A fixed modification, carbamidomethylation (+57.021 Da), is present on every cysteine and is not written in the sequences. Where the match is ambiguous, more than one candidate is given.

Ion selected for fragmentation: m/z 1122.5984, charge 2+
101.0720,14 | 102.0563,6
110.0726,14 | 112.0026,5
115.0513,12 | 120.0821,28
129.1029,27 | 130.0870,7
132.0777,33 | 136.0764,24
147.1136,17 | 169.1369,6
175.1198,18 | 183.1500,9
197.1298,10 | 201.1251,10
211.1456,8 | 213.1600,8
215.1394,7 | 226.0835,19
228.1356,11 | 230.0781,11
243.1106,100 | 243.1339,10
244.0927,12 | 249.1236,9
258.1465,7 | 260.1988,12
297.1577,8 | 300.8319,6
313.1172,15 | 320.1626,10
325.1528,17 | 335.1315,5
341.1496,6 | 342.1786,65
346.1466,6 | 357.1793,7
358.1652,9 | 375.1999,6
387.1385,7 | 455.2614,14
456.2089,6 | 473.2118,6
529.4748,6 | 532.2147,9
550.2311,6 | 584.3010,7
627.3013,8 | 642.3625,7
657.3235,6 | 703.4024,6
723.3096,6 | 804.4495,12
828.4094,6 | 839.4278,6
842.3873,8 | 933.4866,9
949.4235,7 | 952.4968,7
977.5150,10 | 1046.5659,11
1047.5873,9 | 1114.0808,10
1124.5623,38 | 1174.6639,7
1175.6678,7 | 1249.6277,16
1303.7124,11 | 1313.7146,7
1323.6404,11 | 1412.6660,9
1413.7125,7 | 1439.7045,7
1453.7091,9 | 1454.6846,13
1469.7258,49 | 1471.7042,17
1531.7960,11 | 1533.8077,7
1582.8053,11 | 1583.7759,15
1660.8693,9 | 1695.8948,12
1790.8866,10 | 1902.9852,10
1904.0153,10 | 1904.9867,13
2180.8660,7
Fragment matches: [(147.1136, "y1"), (260.1988, "y2"), (703.4024, "y6"), (804.4495, "y7"), (933.4866, "y8"), (1046.5659, "y9"), (1174.6639, "y10"), (1303.7124, "y11"), (1531.7960, "y13"), (1660.8693, "y14"), (1902.9852, "y16"), (243.1106, "b2"), (342.1786, "b3"), (455.2614, "b4"), (584.3010, "b5"), (842.3873, "b7"), (129.1029, "y1-H2O"), (130.0870, "y1-NH3"), (226.0835, "b2-NH3"), (325.1528, "b3-NH3"), (1114.0808, "parent-NH3++"), (357.1793, "internal LNE"), (101.0720, "immonium Q"), (102.0563, "immonium E"), (1175.6678, "y10 isotope")]
Potential peptides:
1) NQVLEEEVEKLETSLNEIK (fairly high)
Modifications: none | Chemical formula: C96H162N24O37 | Calculated mass: 2243.1533 Da | Precursor error: +12.9 ppm | Matched intensity: 38% | Bonds covered: 14 of 18 | Observed mass: 2243.182 Da | Order not shown by the fragments: N1-Q2, S14-E17

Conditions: The material is from Candida albicans. Sample details: material: isolated mitochondria; extract: FASP trypsin digest. Proteolysis was carried out with trypsin. The peptide ions were fragmented by HCD; the mass spectrometer was LTQ Orbitrap Elite.